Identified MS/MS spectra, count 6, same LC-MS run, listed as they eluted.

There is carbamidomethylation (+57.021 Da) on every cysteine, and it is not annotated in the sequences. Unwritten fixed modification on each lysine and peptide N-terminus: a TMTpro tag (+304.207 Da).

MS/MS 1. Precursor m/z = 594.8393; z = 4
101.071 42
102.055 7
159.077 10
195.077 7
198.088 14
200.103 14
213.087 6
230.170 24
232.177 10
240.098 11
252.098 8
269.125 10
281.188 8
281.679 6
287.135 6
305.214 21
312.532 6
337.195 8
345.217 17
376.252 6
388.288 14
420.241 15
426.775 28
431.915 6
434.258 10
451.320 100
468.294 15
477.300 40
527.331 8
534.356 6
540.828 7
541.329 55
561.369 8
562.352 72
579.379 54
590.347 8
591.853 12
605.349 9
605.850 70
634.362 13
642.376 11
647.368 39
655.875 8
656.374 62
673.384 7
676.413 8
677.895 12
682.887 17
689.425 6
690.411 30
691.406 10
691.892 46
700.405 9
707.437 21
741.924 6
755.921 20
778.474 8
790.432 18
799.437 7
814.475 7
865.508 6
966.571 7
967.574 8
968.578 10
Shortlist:
1) DKTQETAQSAQQK isolated at M+1 (confident, 99%)
Mods: only the fixed ones; Elemental formula: C82[13C]21H174N22[15N]6O34; Calculated monoisotopic mass: 2374.3274 Da; Backbone bonds with an ion: 12 of 12; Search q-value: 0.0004; Observed mass: 2375.328 Da (M+1 peak); Order not shown by the fragments: none
Fragment matches: y1+ 451.320 | y2-NH3+ 562.352 | b5++ 605.850 | b6++ 656.374 | b4++ 541.329 | y2+ 579.379 | b7++ 691.892 | imm. Q 101.071 | b3++ 477.300 | b6-H2O++ 647.368 | y3-NH3+ 690.411 | b2++ 426.775 | intact tag 305.214 | y3+ 707.437 | b8++ 755.921 | b9-H2O++ 790.432 | b7-H2O++ 682.887 | b1+ 420.241 | b3-H2O++ 468.294 | internal-AQ 200.103 | internal-AQS-H2O 269.125 | internal-SA 159.077 | y2-H2O+ 561.369 | y4+ 778.474 | b9++ 799.437 | imm. E 102.055 | y2-NH3++ 281.679 | internal-AQS 287.135 | internal-KT 534.356 | y5+ 865.508 | y3-H2O+ 689.425

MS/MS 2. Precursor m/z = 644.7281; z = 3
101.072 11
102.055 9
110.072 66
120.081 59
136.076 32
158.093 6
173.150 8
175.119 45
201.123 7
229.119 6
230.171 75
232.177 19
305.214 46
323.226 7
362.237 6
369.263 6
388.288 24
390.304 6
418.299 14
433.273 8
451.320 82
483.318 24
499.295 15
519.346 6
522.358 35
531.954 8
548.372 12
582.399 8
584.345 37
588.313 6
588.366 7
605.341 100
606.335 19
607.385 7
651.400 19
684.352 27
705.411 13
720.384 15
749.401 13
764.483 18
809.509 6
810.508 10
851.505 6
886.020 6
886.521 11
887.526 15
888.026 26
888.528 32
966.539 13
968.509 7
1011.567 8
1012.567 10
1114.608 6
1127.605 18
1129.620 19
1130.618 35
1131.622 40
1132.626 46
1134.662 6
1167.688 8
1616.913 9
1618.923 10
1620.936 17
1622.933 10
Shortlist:
1) KLDSDIEAK isolated at M+1 (fairly confident, 95%)
Mods: only the fixed ones; Elemental formula: C67[13C]21H150N14[15N]6O26; Calculated monoisotopic mass: 1930.1557 Da; Backbone bonds with an ion: 6 of 8; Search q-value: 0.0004; Observed mass: 1931.162 Da (M+1 peak); Order not shown by the fragments: L2-D3, S4-D5
Fragment matches: y1+ 451.320 | intact tag 305.214 | b5++ 584.345 | y2+ 522.358 | b3++ 483.318 | y3+ 651.400 | y4+ 764.483 | b7++ 705.411 | y6+ 966.539 | imm. E 102.055 | b5+ 1167.688 | b1++ 369.263

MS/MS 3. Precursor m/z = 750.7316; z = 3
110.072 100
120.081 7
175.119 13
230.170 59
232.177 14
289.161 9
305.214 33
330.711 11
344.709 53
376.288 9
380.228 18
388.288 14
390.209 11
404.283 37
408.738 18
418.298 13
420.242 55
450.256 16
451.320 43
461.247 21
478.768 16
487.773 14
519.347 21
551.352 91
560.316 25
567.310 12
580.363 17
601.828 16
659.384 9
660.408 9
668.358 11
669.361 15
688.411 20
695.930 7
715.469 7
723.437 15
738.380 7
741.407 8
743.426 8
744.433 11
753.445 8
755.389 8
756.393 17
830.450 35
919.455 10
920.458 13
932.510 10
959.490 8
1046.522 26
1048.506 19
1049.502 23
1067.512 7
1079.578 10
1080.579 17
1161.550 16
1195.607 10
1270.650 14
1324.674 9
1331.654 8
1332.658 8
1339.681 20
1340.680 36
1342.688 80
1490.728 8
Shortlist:
1) VFHAGTGLDSEGNVVATGGR isolated at M+2 (confident, 99%)
Mods: only the fixed ones; Elemental formula: C90[13C]7H155N27[15N]2O32; Calculated monoisotopic mass: 2247.1568 Da; Backbone bonds with an ion: 18 of 19; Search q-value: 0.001; Species: Arabidopsis thaliana; Observed mass: 2249.173 Da (M+2 peak); Order not shown by the fragments: none
Fragment matches: imm. H 110.072 | b2+ 551.352 | b3++ 344.709 | b1+ 404.283 | y9+ 830.450 | intact tag 305.214 | y11+ 1046.522 | y6+ 560.316 | y5+ 461.247 | b3+ 688.411 | b5++ 408.738 | b4++ 380.228 | y8-NH3+ 756.393 | b9++ 601.828 | y12+ 1161.550 | b6-H2O++ 450.256 | b7-H2O++ 478.768 | b7++ 487.773 | y1+ 175.119 | y4+ 390.209 | y7+ 659.384 | y3+ 289.161 | a1+ 376.288 | y10+ 959.490 | y14+ 13C 1332.658 | y14+ 1331.654 | b12++ 738.380 | imm. F 120.081

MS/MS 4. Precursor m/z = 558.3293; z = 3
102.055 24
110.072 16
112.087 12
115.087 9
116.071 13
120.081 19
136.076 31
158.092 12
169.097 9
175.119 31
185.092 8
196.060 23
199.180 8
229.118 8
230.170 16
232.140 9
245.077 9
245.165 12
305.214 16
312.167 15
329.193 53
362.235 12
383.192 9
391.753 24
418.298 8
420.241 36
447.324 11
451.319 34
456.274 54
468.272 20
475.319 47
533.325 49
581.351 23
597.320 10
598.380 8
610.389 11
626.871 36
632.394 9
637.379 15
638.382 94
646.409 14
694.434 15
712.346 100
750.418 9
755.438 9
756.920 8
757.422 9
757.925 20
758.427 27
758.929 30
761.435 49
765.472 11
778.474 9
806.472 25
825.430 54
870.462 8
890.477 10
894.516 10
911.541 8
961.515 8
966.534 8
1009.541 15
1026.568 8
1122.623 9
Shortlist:
1) DLLDEALLRPGR isolated at M+1 (confident, 99%)
Mods: only the fixed ones; Elemental formula: C67[13C]7H127N19[15N]2O22; Calculated monoisotopic mass: 1670.9640 Da; Backbone bonds with an ion: 10 of 11; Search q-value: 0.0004; Observed mass: 1671.966 Da (M+1 peak); Order not shown by the fragments: L8-R9
Fragment matches: y8++ 456.274 | y3+ 329.193 | b4+ 761.435 | b2+ 533.325 | b1+ 420.241 | y11++ 626.871 | y1+ 175.119 | y7++ 391.753 | imm. E 102.055 | y5-NH3+ 581.351 | y4-NH3+ 468.272 | intact tag 305.214 | y9-NH3+ 1009.541 | y3-NH3+ 312.167 | y6-NH3+ 694.434 | b3+ 646.409 | y1-NH3+ 158.092 | imm. R-NH3 112.087 | y7-NH3+ 765.472 | b5+ 890.477 | y8-NH3+ 894.516 | y2+ 232.140 | y10-NH3+ 1122.623 | y8+ 911.541 | y5+ 598.380 | b6+ 961.515 | y9+ 1026.568

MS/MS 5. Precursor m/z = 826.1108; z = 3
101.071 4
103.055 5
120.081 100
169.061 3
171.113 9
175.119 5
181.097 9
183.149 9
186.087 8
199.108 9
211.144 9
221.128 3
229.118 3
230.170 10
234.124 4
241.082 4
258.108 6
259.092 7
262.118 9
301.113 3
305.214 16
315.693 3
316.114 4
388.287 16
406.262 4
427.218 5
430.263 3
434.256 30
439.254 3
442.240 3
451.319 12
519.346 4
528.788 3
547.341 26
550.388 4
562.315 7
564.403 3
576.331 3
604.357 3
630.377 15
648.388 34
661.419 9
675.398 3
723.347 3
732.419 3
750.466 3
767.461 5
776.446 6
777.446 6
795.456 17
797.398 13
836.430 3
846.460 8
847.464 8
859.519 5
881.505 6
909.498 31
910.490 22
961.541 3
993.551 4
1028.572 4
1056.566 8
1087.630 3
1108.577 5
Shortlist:
1) EITFNFPTIDKLDGQE isolated at M+1 (confident, 99%)
Mods: only the fixed ones; Elemental formula: C100[13C]14H177N21[15N]4O35; Calculated monoisotopic mass: 2474.3190 Da; Backbone bonds with an ion: 8 of 15; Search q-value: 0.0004; Species: Arabidopsis thaliana; Observed mass: 2475.311 Da (M+1 peak); Order not shown by the fragments: P7-I9, K11-E16
Fragment matches: imm. F 120.081 | b3+ 648.388 | b5+ 909.498 | b1+ 434.256 | b2+ 547.341 | b4+ 795.456 | intact tag 305.214 | b3-H2O+ 630.377 | internal-PT-H2O 181.097 | internal-IDK 661.419 | internal-FN 262.118 | internal-PT 199.108 | internal-PT-CO 171.113 | internal-GQ 186.087 | b6+ 1056.566 | y2-NH3+ 259.092 | b4-H2O+ 777.446 | y2-H2O+ 258.108 | internal-DKLD 776.446 | a5+ 881.505 | y7+ 1108.577 | internal-PTIDK 859.519 | internal-PTID 427.218 | a4+ 767.461 | a6+ 1028.572 | a1+ 406.262 | a2+ 519.346 | imm. Q 101.071 | y6+ 993.551 | internal-FN-CO 234.124 | y3-NH3+ 316.114 | internal-DGQ 301.113 | internal-ID 229.118

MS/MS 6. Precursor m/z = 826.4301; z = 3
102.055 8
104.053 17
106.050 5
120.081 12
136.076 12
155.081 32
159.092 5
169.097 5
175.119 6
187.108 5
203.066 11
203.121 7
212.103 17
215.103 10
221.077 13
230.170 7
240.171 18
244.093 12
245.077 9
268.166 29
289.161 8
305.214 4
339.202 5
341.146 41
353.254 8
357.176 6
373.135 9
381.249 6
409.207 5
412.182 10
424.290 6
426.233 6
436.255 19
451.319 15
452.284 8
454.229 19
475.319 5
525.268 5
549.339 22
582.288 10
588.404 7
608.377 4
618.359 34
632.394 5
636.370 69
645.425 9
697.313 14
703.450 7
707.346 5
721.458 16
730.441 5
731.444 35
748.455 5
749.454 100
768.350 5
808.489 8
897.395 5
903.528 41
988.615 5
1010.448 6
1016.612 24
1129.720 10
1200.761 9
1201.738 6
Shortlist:
1) MLSIPGLIAPNEIQDEMVDS isolated at M+1 (fairly confident, 85%)
Mods: only the fixed ones; Elemental formula: C101[13C]7H179N23[15N]2O36S2; Calculated monoisotopic mass: 2475.2562 Da; Backbone bonds with an ion: 8 of 19; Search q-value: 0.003; Species: Arabidopsis thaliana; Observed mass: 2476.268 Da (M+1 peak); Order not shown by the fragments: P5-G6, I8-V18
Fragment matches: b4+ 749.454 | b3+ 636.370 | internal-PNE 341.146 | b6+ 903.528 | b4-H2O+ 731.444 | b3-H2O+ 618.359 | internal-PG 155.081 | internal-IPG 268.166 | b7+ 1016.612 | b2+ 549.339 | internal-PNEI 454.229 | b1+ 436.255 | internal-PN 212.103 | imm. M 104.053 | a4+ 721.458 | internal-PNEIQD 697.313 | y2+ 221.077 | internal-NE 244.093 | y2-H2O+ 203.066 | internal-APNE 412.182 | internal-VD 215.103 | internal-PNEIQ 582.288 | internal-DE 245.077 | internal-QDE 373.135 | imm. E 102.055 | internal-PGLIA 452.284 | internal-NEI 357.176 | internal-IPGL 381.249 | internal-VD-CO 187.108 | internal-AP 169.097 | a7+ 988.615 | y1+ 106.050 | intact tag 305.214 | a3+ 608.377

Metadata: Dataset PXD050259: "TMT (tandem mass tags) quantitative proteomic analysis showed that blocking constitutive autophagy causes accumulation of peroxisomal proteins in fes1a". Organism: Arabidopsis thaliana. Recorded for this sample: material: seedlings; medium: MS solid medium. Cleavage enzyme: trypsin. The instrument in this experiment was Q Exactive HF; ions were fragmented by HCD.